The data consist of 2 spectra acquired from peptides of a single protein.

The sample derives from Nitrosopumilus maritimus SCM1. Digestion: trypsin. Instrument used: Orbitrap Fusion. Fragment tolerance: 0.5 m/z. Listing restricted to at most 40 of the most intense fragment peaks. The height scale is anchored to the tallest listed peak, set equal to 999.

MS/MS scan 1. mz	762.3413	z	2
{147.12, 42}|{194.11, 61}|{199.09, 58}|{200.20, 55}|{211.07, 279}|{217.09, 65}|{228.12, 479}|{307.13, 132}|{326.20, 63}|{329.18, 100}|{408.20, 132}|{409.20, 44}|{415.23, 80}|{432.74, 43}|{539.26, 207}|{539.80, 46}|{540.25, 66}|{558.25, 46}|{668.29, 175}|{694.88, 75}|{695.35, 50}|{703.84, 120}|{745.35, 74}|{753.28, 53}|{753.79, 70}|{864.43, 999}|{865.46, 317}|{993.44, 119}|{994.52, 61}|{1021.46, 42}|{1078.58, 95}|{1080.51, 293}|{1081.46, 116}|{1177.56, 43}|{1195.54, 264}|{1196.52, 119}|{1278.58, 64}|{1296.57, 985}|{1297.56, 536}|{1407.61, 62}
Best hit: VQTDSEPVEMTC[+57.0215]K
Estimated confidence: 99%
Annotation: 864.43: y7, 1296.57: y11, 1297.56: y11 isotope, 228.12: b2, 865.46: y7 isotope, 1080.51: y9, 211.07: b2-NH3, 1195.54: y10, 539.26: y4, 668.29: y5, 307.13: y2, 408.20: y3, 703.84: y12-H2O^2+, 993.44: y8, 1196.52: y10 isotope, 1081.46: y9 isotope, 329.18: b3, 1278.58: y11-H2O, 1407.61: y12-NH3, 994.52: y8 isotope, 753.28: prec-H2O^2+, 409.20: y3 isotope, 1177.56: y10-H2O, 432.74: y7^2+, 147.12: y1

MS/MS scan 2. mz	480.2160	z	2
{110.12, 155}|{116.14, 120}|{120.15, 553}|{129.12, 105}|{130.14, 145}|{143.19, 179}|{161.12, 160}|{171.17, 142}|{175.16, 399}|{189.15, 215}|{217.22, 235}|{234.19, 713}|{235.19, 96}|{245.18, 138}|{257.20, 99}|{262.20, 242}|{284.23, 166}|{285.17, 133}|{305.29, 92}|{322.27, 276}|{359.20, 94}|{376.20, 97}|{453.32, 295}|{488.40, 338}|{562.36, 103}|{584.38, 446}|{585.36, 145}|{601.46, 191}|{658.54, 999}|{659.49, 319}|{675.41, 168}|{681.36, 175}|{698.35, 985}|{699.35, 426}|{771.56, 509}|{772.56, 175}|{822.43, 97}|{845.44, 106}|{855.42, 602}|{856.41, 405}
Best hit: NFNMMFR
Estimated confidence: 99%
Annotation: 698.35: y5, 234.19: a2, 120.15: F immonium, 584.38: y4, 699.35: y5 isotope, 175.16: y1, 453.32: y3, 322.27: y2, 262.20: b2, 681.36: y5-NH3, 585.36: y4 isotope, 245.18: b2-NH3, 845.44: y6, 376.20: b3, 359.20: b3-NH3, 305.29: y2-NH3

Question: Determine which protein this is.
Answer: glycine--tRNA ligase (Nmar_0063, A9A554).

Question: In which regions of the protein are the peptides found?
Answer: NFNMMFR (141-147), VQTDSEPVEMTCK (239-251).

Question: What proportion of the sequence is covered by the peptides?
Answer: Residue count: 20 covered of 485 total (4%).